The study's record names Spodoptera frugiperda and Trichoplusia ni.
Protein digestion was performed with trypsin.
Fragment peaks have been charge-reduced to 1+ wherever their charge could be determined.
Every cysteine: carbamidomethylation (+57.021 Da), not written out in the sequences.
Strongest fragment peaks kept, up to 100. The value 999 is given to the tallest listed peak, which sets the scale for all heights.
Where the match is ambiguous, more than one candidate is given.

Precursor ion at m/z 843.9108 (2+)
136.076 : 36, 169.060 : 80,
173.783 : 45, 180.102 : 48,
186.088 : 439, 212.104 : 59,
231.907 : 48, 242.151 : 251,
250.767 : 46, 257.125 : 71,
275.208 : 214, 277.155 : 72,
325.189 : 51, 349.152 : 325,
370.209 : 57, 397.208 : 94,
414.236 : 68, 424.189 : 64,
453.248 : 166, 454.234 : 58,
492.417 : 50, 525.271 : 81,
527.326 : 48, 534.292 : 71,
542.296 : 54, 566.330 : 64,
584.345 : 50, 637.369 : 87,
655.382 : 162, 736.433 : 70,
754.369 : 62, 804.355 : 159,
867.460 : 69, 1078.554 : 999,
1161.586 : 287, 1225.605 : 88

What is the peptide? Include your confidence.
GQYLM[Oxidation]PNIGYGSN[Deamidated]KK
Estimated confidence: fairly confident

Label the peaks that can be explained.
Y immonium 136.076, b2-NH3 169.060, b2 186.088, int(PN) 212.104, y2 275.208, int(YL) 277.155, int(PNI) 325.189, b3 349.152, int(YLM[Oxidation]) 424.189, y5 534.292, y7 754.369, y8 867.460, y10 1078.554, y11-CH4SO 1161.586

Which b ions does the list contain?
b2 and b3.

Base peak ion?
m/z 1078.554, ion y10, the last 10 residues (PNIGYGSNKK), charge 1+.

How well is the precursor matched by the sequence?
The calculated m/z equals 843.9114; accordingly, the error equals -0.7 ppm.

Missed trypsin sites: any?
The sequence shows 1: after K14.